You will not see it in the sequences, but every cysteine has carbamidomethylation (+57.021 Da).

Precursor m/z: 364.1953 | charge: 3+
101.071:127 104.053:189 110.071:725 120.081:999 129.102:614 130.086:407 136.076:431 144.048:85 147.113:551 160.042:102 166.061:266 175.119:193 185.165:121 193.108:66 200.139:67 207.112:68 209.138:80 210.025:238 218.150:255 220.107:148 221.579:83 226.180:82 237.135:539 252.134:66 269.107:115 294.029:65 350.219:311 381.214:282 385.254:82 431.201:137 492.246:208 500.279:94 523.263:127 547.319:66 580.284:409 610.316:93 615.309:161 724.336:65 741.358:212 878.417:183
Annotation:
147.113	y1 +K
218.150	y2 +A
381.214	y3 +Y
610.316	y5 +TQ
741.358	y6 +M
878.417	y7 +H
350.219	b3 +LVH
129.102	y1-H2O
130.086	y1-NH3
200.139	y2-H2O
492.246	y4-NH3
724.336	y6-NH3
431.201	y7-NH3++
185.165	a2
209.138	internal-VH-CO
237.135	internal-VH
269.107	internal-HM
101.071	imm Q
104.053	imm M
110.071	imm H
136.076	imm Y
Assignment: LVHMTQYAK
Estimated confidence: secure
Molecular formula: C49H79N13O13S | Calculated monoisotopic mass: 1089.5641 Da | Error: -0.0 ppm | Backbone bonds with an ion: 6 of 8 | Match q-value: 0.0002 | Neutral mass: 1089.564 Da | Order taken from the database: L1-V2, T5-Q6

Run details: Protein digestion was performed with trypsin. Recorded on Orbitrap Fusion. The software merged each recognised isotope cluster into one peak at charge 1.